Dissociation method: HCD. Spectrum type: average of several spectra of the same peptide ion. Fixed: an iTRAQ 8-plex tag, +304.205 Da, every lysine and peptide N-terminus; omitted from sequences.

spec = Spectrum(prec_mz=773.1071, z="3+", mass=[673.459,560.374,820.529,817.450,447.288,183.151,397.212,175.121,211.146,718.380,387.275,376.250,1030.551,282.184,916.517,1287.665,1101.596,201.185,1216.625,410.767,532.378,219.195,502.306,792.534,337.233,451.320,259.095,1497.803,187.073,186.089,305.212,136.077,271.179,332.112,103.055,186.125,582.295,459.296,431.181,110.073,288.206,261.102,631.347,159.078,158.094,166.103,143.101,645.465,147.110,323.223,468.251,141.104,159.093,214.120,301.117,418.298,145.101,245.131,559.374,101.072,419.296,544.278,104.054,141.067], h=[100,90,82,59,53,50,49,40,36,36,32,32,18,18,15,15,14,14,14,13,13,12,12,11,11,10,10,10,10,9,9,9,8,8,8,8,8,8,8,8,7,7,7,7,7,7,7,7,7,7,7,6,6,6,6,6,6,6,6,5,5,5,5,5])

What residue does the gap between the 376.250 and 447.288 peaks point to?
A difference of 71.038 is observed; it matches alanine (A), residue mass 71.037.

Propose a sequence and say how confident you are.
  AALLFPLADANVVSEDVLR (0.99)

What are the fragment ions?
y1+ +R at 175.121, y2+ +L at 288.206, y3+ +V at 387.275, y4+ +D at 502.306, y5+ +E at 631.347, y6+ +S at 718.380, y7+ +V at 817.450, y8+ +V at 916.517, y9+ +N at 1030.551, y10+ +A at 1101.596, y11+ +D at 1216.625, y12+ +A at 1287.665, y14+ +PL at 1497.803, b1+ +A at 376.250, b2+ +A at 447.288, b3+ +L at 560.374, b4+ +L at 673.459, b5+ +F at 820.529, y1-NH3+ at 158.094, y2-NH3+ at 271.179, a2+ at 419.296, a3+ at 532.378, a4+ at 645.465, a5+ at 792.534, internal-AD-CO at 159.078, internal-PL-CO at 183.151, internal-AN at 186.089, internal-NV-CO at 186.125, internal-AD at 187.073, internal-PL at 211.146, internal-NV at 214.120, internal-FP at 245.131, internal-PLA at 282.184, internal-DAN at 301.117, internal-SED at 332.112, internal-PLAD at 397.212, internal-VSED at 431.181, internal-PLADA at 468.251, internal-PLADAN at 582.295, cleaved tag at 305.212

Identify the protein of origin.
GTP pyrophosphokinase (relA, P0AG20), residues 78 to 96.

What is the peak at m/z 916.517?
m/z 916.517 is assigned as y8+, that is, the last 8 residues (VVSEDVLR), charge 1+.

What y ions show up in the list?
y1, y2, y3, y4, y5, y6, y7, y8, y9, y10, y11, y12 and y14.